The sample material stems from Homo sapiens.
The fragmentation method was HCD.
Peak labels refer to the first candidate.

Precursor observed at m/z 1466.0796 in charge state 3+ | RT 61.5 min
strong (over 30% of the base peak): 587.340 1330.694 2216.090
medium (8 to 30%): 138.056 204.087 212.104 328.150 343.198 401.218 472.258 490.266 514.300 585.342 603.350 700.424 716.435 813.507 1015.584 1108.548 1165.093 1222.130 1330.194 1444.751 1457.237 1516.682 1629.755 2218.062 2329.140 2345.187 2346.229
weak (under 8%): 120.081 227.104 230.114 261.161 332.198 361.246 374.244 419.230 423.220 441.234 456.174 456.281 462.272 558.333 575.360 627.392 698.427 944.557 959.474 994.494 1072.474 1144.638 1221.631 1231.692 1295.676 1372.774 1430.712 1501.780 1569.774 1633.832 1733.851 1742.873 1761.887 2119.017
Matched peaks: immonium F 120.081, int. ASA-H2O 212.104, int. PE 227.104, int. ASA 230.114, int. LF 261.161, int. PET 328.150, int. ALF 332.198, int. ASAL 343.198, y3 361.246, int. LFI 374.244, int. SALF 419.230, int. LPET 441.234, int. PDQD 456.174, y5 587.340, y6 700.424, y7 813.507, y8 944.557, y9 1015.584, y19++ 1108.548, y10 1144.638, y20++ 1165.093, y21++ 1221.631, y21++ iso1 1222.130, y26-H2O++ 1457.237, y13 1501.780, y18 2119.017, y19 2216.090, y20 2329.140
Candidates, best first:
1) LSC(cam)TVVELKYTGNASALFILPDQDKMEEVEAMLLPETLK, 90%
Chemical formula: C195H319N45O63S3 | Calculated mass: 4395.2303 Da | Explained intensity: 50% | Backbone bonds with an ion: 12 of 38 | From protein: Alpha-1-antichymotrypsin (SERPINA3, P01011) | Position in protein: 259-297 | Species: Homo sapiens